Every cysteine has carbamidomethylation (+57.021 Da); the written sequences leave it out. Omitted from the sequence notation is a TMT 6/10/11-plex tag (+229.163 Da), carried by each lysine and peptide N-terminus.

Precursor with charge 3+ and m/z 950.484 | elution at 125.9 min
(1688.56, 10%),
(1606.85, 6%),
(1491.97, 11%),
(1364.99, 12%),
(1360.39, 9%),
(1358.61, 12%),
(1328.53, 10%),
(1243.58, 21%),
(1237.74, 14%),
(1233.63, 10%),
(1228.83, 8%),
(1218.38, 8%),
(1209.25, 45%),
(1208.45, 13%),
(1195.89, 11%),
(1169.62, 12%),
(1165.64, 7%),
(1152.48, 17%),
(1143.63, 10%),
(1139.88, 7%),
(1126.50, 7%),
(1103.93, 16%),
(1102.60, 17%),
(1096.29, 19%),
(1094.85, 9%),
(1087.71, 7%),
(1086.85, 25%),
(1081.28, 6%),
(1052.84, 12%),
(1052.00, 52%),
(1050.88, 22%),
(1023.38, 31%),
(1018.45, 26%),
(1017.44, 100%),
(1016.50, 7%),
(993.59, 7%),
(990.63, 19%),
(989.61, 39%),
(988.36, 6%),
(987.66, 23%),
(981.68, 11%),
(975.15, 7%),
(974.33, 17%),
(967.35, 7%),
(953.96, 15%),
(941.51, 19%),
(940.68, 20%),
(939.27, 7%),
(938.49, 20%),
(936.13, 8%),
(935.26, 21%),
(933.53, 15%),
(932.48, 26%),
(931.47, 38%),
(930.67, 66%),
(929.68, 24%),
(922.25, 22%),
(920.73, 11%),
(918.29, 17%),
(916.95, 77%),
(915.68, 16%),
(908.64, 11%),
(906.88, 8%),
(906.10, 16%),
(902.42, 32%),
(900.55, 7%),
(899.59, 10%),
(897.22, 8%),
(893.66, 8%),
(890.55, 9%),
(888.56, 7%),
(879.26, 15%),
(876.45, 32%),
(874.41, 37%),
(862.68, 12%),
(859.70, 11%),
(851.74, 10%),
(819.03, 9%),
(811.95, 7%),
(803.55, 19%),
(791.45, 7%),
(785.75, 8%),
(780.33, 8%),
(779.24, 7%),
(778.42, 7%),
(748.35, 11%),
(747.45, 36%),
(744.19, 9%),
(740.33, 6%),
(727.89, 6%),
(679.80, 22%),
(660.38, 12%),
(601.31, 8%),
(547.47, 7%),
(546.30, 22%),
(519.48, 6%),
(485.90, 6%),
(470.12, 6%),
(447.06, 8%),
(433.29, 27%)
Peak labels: b_7 1017.44, y_14(2+) 916.95, b_14(2+) 930.67, b_16(2+) 1052.00, b_19(2+) 1209.25, y_7 989.61, b_13(2+) 874.41, y_5 747.45, b_6 902.42, y_6 876.45, y_2 433.29, b_7 isotope 1018.45, b_15(2+) 987.66, b_10(2+) 679.80, y_3 546.30, b_9 1243.58, y_7 isotope 990.63, b_18(2+) 1152.48, y_15(2+) 974.33, y_8 1102.60, b_20(2+) 1237.74, y_4 660.38, b_10 1358.61, y_5 isotope 748.35, b_18-H2O(2+) 1143.63, y_3 isotope 547.47, y_12 1606.85
Top candidate: SHYADVDPEN(+0.98)QNFLLESNLGK [0.95]
Modified residues: deamidation on N10
Elemental formula: C120[13C]8H195N29[15N]2O42
Calculated monoisotopic mass: 2848.4285 Da
Bond coverage: 12 of 20
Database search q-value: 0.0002
Source protein: Sodium-coupled neutral amino acid symporter 2 (SLC38A2, Q96QD8)
Neutral mass: 2848.430 Da
Order taken from the database: S1-V6, P8-E9, Q11-F13

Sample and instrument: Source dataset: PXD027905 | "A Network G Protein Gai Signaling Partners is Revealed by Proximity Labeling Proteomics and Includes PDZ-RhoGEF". Sampled organism(s): Homo sapiens. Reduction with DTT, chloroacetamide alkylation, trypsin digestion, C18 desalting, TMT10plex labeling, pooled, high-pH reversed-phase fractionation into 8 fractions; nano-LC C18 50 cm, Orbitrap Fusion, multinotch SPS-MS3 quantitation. For digestion, trypsin was used. Precursors were fragmented using CID; instrument: Orbitrap Fusion. Fragment m/z values are accurate only to about 0.5.